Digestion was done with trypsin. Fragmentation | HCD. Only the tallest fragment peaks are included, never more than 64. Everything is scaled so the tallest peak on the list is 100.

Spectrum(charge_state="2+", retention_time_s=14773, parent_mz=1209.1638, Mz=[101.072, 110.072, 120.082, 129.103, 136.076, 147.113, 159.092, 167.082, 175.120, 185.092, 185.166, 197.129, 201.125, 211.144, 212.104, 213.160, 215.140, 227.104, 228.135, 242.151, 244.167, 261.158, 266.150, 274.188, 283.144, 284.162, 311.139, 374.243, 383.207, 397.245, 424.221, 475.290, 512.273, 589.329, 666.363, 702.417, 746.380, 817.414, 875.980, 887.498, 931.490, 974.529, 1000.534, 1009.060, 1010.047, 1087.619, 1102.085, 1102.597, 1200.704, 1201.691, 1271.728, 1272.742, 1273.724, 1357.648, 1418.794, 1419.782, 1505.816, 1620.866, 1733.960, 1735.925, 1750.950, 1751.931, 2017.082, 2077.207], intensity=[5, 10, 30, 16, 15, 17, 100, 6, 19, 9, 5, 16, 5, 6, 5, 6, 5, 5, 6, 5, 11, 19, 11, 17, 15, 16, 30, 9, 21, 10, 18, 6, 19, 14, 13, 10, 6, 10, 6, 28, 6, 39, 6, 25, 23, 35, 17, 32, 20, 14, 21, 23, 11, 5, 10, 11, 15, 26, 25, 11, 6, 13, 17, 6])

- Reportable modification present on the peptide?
  No modification to report.

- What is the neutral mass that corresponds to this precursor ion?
  2416.313 Da, i.e. (m/z − 1.00728) × 2.

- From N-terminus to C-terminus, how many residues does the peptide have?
  22 amino acid residues.

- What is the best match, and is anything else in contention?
  LTWPSVLDSFALLSGQLNTLNK (secure)

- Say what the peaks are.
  [(147.113, "y(1)+"), (261.158, "y(2)+"), (374.243, "y(3)+"), (475.290, "y(4)+"), (589.329, "y(5)+"), (702.417, "y(6)+"), (887.498, "y(8)+"), (974.529, "y(9)+"), (1087.619, "y(10)+"), (1200.704, "y(11)+"), (1271.728, "y(12)+"), (1418.794, "y(13)+"), (1505.816, "y(14)+"), (1620.866, "y(15)+"), (1733.960, "y(16)+"), (2017.082, "y(19)+"), (1009.060, "y(19)++"), (1102.085, "y(20)++"), (215.140, "b(2)+"), (129.103, "y(1)-H2O+"), (1000.534, "y(19)-NH3++"), (197.129, "b(2)-H2O+"), (383.207, "b(3)-H2O+"), (666.363, "b(6)-H2O+"), (167.082, "int PS-H2O"), (185.092, "int PS"), (185.166, "int VL-CO"), (201.125, "int LS"), (213.160, "int VL"), (228.135, "int LN"), (242.151, "int QL"), (266.150, "int PSV-H2O"), (284.162, "int PSV"), (397.245, "int PSVL"), (512.273, "int PSVLD"), (101.072, "Imm-Q"), (120.082, "Imm-F"), (159.092, "Imm-W"), (1272.742, "y(12)+ M+1")]